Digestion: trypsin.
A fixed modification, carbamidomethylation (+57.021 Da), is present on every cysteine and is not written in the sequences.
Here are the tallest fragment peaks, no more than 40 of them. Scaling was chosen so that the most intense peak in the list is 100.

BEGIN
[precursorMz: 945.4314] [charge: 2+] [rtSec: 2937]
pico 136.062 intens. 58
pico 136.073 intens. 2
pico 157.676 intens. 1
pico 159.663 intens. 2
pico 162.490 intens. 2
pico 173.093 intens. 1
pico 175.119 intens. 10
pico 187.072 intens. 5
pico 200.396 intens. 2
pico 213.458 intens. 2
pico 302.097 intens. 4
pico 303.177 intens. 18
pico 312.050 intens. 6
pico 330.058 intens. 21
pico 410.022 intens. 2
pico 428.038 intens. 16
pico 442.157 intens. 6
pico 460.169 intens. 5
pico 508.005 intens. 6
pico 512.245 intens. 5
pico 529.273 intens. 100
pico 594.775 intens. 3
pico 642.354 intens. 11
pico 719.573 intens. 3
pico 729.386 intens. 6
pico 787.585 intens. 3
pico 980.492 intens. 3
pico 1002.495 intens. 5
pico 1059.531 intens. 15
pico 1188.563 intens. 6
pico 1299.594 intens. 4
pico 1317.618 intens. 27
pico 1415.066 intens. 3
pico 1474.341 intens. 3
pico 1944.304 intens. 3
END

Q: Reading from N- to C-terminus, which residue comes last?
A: R, that is, arginine.

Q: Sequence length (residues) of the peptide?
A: Length: 17 residues.

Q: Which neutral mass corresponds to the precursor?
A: Mass (neutral) 1888.848 Da, computed as (m/z − 1.00728) × 2.

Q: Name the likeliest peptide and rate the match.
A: DGETGIEEGCLSIPEQR [99%]

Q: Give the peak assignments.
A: y4 at 529.273, y11 at 1317.618, y2 at 303.177, y9 at 1059.531, y5 at 642.354, y1 at 175.119, y10 at 1188.563, y6 at 729.386, b5-H2O at 442.157, b5 at 460.169, y4-NH3 at 512.245, y8 at 1002.495, int. GE at 187.072, b3 at 302.097, y11-H2O at 1299.594